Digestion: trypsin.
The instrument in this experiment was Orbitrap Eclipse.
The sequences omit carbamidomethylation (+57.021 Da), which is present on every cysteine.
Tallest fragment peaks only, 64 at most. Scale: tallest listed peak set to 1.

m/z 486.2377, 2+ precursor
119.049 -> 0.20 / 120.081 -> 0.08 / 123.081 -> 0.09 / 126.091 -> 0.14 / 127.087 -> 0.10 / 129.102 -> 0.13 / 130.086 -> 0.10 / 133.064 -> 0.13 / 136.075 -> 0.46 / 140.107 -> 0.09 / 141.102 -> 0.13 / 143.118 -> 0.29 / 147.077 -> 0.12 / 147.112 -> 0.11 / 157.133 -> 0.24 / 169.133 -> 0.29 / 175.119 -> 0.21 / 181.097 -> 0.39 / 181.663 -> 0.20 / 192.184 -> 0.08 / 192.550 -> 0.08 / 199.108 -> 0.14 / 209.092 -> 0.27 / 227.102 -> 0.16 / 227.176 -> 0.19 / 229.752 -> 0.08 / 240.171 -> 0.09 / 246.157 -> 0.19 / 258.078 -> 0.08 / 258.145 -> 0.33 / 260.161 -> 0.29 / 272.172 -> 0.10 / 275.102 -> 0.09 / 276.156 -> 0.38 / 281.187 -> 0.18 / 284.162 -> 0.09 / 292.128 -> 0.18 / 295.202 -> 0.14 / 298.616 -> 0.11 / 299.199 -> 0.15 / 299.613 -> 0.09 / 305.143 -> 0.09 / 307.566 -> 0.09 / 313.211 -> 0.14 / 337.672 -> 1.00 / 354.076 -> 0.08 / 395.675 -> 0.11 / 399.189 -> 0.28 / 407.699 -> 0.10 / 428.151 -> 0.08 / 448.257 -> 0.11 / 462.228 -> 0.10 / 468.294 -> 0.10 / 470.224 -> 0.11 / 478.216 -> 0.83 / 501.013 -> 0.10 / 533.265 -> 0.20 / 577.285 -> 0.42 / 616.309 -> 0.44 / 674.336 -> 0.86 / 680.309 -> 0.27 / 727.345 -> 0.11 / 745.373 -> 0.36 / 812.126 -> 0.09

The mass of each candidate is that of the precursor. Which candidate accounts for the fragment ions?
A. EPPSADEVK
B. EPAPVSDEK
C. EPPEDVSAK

B. The counts of b and y ions that match are 3 for A, 8 for B and 3 for C.

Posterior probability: 0.99
Matched peaks: y6 2+ (337.672), y6 (674.336), y4 (478.216), y5 (577.285), y2 (276.156), y7 (745.373), y2-H2O (258.145), PVSD internal (399.189), b2-H2O (209.092), b2 (227.102), a2 (199.108), y1-H2O (129.102), y1 (147.112), y1-NH3 (130.086), PVS internal (284.162)